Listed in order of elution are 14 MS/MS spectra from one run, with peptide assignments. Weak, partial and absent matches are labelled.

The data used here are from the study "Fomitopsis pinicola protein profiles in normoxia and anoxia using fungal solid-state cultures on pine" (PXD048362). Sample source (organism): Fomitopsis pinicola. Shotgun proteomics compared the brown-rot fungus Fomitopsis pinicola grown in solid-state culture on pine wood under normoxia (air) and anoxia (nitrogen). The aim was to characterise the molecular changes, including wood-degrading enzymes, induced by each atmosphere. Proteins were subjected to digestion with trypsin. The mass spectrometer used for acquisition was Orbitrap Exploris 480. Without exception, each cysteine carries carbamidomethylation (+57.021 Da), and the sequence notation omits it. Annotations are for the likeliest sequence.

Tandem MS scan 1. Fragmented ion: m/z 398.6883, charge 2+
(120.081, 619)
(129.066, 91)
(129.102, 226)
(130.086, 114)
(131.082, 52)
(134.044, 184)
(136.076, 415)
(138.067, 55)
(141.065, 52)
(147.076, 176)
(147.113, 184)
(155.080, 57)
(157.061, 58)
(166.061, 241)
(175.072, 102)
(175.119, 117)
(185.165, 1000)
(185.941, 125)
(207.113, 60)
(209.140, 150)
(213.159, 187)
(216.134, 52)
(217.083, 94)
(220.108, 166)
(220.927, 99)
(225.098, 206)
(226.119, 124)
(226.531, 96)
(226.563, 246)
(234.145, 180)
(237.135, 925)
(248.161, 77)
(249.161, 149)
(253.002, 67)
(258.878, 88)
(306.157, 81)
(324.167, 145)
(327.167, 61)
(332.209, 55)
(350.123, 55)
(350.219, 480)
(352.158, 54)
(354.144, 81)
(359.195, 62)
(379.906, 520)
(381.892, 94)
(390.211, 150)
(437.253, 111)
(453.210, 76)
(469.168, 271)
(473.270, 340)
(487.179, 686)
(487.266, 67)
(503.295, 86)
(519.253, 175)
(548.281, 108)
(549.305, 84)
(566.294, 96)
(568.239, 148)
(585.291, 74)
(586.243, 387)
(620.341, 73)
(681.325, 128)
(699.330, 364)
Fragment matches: 147.113: y1+ | 234.145: y2+ | 549.305: y5+ | 129.102: y1-H2O+ | 130.086: y1-NH3+ | 216.134: y2-H2O+
Leading candidate: SCAMISK
Assignment confidence: 0.90
Backbone bonds with an ion: 3 of 6

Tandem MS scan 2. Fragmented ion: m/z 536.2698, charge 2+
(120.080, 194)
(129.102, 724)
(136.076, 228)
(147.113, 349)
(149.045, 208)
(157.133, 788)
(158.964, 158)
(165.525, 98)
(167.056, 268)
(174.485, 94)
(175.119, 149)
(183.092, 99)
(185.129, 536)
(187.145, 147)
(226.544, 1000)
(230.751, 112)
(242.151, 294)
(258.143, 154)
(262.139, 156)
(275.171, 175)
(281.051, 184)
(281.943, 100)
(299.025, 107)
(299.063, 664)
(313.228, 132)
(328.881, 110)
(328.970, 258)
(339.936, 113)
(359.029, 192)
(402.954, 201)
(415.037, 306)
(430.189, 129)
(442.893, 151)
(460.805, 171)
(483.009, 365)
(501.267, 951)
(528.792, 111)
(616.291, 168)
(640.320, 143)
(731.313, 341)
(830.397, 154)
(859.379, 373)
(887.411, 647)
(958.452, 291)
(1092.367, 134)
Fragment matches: 147.113: y1+ | 275.171: y2+ | 501.267: y4+ | 616.291: y5+ | 731.313: y6+ | 830.397: y7+ | 887.411: y8+ | 958.452: y9+ | 185.129: b2+ | 242.151: b3+ | 129.102: y1-H2O+ | 258.143: y2-NH3+ | 157.133: a2+
Leading candidate: LAGVDDPEQK
Assignment confidence: 0.99
Backbone bonds with an ion: 8 of 9

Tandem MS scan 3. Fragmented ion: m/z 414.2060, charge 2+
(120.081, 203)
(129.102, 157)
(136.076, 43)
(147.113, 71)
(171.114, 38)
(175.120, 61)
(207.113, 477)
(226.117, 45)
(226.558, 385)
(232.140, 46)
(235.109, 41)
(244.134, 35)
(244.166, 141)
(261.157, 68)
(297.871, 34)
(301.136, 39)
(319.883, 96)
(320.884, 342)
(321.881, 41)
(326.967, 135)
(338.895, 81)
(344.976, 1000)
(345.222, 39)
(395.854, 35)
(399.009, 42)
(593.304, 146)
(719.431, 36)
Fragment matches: 147.113: y1+ | 261.157: y2+ | 593.304: y6+ | 235.109: b2+ | 129.102: y1-H2O+ | 244.134: y2-NH3+ | 207.113: a2+ | 120.081: imm. F
Leading candidate: SFGAGFNK
Assignment confidence: 0.90
Backbone bonds with an ion: 3 of 7

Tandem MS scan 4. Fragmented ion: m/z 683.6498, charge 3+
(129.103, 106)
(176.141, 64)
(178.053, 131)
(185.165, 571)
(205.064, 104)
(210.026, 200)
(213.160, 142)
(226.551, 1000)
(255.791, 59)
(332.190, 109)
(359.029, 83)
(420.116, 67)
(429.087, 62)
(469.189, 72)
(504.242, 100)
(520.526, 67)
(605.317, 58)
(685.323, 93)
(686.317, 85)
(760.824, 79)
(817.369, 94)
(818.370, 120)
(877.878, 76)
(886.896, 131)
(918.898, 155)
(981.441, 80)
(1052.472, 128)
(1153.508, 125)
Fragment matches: 332.190: y3+ | 504.242: y5+ | 818.370: y8+ | 981.441: y9+ | 1052.472: y10+ | 1153.508: y11+ | 918.898: y18++ | 213.160: b2+ | 129.103: y1-H2O+ | 685.323: y7-H2O+ | 686.317: y7-NH3+ | 886.896: y18-CH4SO++ | 185.165: a2+ | 205.064: GM[+15.9949] internal
Leading candidate: IVGM[+15.9949]LGDGHTAYDQAGDGQK
Assignment confidence: 0.90
Backbone bonds with an ion: 7 of 19

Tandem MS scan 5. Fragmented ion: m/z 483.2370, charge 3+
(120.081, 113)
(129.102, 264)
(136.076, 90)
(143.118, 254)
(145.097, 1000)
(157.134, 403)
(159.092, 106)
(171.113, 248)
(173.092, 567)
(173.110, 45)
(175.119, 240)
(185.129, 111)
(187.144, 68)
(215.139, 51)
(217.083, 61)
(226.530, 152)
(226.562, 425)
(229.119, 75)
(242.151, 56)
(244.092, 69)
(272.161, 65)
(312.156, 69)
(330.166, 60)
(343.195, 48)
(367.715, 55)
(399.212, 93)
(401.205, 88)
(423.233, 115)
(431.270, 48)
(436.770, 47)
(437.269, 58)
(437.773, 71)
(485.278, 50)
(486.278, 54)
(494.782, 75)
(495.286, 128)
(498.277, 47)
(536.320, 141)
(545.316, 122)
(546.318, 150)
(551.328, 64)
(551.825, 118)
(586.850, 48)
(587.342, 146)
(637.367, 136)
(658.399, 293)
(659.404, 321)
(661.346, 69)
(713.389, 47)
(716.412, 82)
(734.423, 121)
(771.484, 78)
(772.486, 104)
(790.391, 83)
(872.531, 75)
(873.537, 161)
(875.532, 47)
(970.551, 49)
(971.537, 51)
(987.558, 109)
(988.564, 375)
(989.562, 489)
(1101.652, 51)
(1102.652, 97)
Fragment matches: 175.119: y1+ | 399.212: y3+ | 498.277: y4+ | 661.346: y5+ | 790.391: y6+ | 136.076: imm. Y | 159.092: imm. W
Leading candidate: EGTWALEYVHSR
Assignment confidence: 0.90
Backbone bonds with an ion: 5 of 11

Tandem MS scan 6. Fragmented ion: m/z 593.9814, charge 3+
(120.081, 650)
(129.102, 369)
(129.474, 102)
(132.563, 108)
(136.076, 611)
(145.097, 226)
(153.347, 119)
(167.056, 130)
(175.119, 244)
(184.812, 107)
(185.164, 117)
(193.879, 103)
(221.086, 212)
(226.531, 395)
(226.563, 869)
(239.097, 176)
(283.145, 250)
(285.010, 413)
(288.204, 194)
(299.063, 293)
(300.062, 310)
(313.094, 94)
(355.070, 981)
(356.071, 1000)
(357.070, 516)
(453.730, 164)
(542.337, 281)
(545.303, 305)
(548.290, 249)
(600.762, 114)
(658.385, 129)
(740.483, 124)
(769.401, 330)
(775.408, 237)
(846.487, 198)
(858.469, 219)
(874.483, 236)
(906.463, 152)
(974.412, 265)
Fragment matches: 175.119: y1+ | 769.401: y7+ | 906.463: y8+ | 453.730: y8++ | 548.290: b4+ | 775.408: b6+ | 874.483: b7+ | 846.487: a7+ | 120.081: imm. F | 136.076: imm. Y
Leading candidate: RLYDINVHGAFFTAR
Assignment confidence: 0.90
Backbone bonds with an ion: 5 of 14

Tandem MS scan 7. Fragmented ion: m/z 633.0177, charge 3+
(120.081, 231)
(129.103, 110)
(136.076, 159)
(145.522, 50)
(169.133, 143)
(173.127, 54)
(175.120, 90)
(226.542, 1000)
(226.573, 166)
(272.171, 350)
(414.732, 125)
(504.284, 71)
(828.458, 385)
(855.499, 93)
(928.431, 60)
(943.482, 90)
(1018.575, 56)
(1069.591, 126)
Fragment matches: 175.120: y1+ | 504.284: y4+ | 828.458: y7+ | 414.732: y7++ | 943.482: y8+ | 855.499: b8+ | 1069.591: b10+
Leading candidate: KSIINLGEVDPVQELSR
Assignment confidence: 0.90
Backbone bonds with an ion: 5 of 16

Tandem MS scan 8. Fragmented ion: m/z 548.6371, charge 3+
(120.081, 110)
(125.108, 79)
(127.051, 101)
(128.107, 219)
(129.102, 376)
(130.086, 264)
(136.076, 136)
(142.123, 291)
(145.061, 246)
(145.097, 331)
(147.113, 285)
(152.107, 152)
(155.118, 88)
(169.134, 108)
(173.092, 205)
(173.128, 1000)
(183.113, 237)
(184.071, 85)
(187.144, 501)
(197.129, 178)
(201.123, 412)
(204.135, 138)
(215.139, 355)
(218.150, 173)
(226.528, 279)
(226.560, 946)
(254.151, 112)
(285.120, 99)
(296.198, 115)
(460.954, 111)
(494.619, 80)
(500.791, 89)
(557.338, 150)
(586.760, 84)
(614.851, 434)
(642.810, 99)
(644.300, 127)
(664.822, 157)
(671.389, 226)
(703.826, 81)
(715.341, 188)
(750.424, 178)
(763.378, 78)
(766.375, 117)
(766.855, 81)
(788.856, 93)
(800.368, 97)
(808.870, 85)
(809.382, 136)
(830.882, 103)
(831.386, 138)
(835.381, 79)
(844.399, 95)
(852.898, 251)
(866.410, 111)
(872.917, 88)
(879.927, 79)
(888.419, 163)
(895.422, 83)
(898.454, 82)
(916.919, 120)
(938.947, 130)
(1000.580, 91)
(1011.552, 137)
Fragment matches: 147.113: y1+ | 218.150: y2+ | 1000.580: y9+ | 500.791: y9++ | 557.338: y10++ | 614.851: y11++ | 671.389: y12++ | 750.424: y14++ | 145.061: b2+ | 129.102: y1-H2O+ | 130.086: y1-NH3+ | 201.123: y2-NH3+ | 127.051: b2-H2O+ | 184.071: b3-H2O+ | 285.120: b4-H2O+
Leading candidate: GSGTLDIVGRVEEIAK
Assignment confidence: 0.90
Backbone bonds with an ion: 7 of 15

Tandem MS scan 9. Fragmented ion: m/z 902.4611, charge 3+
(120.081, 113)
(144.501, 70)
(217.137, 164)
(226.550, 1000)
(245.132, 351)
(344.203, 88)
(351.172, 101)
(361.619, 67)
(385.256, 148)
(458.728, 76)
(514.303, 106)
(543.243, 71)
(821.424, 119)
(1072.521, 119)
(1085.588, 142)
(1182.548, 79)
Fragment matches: 385.256: y3+ | 514.303: y4+ | 1085.588: y9+ | 245.132: b2+ | 344.203: b3+ | 217.137: a2+ | 120.081: imm. F
Leading candidate: IMVFSGGSATEGPGMVVSNELKEPIR
Assignment confidence: 0.60

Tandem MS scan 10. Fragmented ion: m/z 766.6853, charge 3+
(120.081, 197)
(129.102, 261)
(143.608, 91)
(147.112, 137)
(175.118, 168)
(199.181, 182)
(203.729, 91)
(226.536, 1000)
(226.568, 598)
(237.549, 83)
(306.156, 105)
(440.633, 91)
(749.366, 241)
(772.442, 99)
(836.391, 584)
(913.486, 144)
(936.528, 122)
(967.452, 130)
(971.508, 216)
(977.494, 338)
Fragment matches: 175.118: y1+ | 306.156: y2+ | 749.366: y6+ | 836.391: y7+ | 967.452: y8+ | 971.508: b9+
Leading candidate: GTLKVDIEDMDNMSTDNLMR
Assignment confidence: 0.90
Backbone bonds with an ion: 6 of 19

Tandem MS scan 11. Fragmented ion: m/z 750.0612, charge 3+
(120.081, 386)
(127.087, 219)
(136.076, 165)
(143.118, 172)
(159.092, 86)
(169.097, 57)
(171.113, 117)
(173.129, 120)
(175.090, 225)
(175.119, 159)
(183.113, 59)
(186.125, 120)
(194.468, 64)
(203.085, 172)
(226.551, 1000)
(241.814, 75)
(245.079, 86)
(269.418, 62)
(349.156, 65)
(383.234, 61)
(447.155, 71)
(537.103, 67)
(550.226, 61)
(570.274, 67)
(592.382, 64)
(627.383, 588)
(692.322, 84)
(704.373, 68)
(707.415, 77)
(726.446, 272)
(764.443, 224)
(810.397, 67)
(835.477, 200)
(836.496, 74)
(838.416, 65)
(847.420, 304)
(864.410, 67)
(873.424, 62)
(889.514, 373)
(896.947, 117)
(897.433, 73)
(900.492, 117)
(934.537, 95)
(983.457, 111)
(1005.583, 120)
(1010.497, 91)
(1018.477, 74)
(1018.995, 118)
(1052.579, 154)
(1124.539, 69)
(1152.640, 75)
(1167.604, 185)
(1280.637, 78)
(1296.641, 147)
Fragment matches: 383.234: y3+ | 707.415: y6+ | 764.443: y7+ | 835.477: y8+ | 934.537: y9+ | 1005.583: y10+ | 1152.640: y11+ | 983.457: b8+ | 183.113: b2-H2O+ | 1296.641: b11-H2O+ | 173.129: a2+ | 120.081: imm. F | 136.076: imm. Y
Leading candidate: VTEYM[+15.9949]LTEIFAVAGPVQHVK
Assignment confidence: 0.90
Backbone bonds with an ion: 8 of 19

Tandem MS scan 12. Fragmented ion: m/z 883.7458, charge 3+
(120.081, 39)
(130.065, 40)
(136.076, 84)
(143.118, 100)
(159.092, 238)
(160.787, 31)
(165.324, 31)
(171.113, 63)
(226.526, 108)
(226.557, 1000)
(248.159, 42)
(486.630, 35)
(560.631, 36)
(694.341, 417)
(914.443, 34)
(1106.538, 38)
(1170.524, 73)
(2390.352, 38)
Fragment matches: 248.159: y2+ | 694.341: y6+ | 1170.524: y10+ | 171.113: b2+ | 914.443: b9+ | 1106.538: y10-CH4SO+ | 143.118: a2+ | 136.076: imm. Y | 159.092: imm. W
Leading candidate: AVWSGGQEVLAM[+15.9949]AYDTM[+15.9949]IPGYETK
Assignment confidence: 0.60

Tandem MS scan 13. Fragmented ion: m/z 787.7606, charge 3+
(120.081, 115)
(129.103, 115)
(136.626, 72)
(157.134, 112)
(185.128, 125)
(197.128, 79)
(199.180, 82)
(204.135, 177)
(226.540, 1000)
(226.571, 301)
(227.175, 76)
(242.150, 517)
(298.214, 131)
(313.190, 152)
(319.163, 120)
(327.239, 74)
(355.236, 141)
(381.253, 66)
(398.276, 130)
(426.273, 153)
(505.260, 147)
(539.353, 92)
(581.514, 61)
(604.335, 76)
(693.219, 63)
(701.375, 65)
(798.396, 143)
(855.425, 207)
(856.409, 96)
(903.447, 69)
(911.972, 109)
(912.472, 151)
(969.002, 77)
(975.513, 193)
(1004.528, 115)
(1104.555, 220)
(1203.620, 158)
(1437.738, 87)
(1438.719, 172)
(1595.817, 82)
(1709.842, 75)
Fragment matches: 204.135: y2+ | 319.163: y3+ | 505.260: y5+ | 604.335: y6+ | 975.513: y10+ | 1104.555: y11+ | 1203.620: y12+ | 1437.738: y14+ | 1595.817: y16+ | 798.396: y16++ | 1709.842: y17+ | 855.425: y17++ | 911.972: y18++ | 242.150: b3+ | 355.236: b4+ | 426.273: b5+ | 539.353: b6+ | 129.103: y1-H2O+ | 903.447: y18-NH3++ | 327.239: a4+ | 398.276: a5+ | 157.134: AL-CO internal | 185.128: AL internal | 199.180: LL-CO internal | 227.175: LL internal | 298.214: ALL internal | 120.081: imm. F | 912.472: y18++ 13C
Leading candidate: GALLALLNSASFVEGGKEVSVDGK
Assignment confidence: 0.99
Backbone bonds with an ion: 14 of 23

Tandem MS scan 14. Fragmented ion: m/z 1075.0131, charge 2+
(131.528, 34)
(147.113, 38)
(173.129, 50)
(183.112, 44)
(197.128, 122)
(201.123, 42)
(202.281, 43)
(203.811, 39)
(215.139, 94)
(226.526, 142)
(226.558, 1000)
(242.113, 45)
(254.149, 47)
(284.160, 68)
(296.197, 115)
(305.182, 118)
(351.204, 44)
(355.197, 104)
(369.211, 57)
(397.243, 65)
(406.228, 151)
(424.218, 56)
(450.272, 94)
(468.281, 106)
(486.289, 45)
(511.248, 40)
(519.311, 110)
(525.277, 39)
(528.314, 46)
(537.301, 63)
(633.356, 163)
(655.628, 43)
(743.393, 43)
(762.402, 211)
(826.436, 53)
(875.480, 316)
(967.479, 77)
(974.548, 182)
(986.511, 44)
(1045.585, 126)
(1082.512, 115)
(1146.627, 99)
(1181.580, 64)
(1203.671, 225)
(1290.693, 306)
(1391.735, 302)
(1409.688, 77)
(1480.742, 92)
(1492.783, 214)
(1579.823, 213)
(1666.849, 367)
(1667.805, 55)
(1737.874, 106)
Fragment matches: 967.479: y8+ | 1082.512: y9+ | 1181.580: y10+ | 1409.688: y12+ | 1480.742: y13+
Leading candidate: VGNPDWADLVDTQVTDFTR
Assignment confidence: 0.90
Backbone bonds with an ion: 5 of 18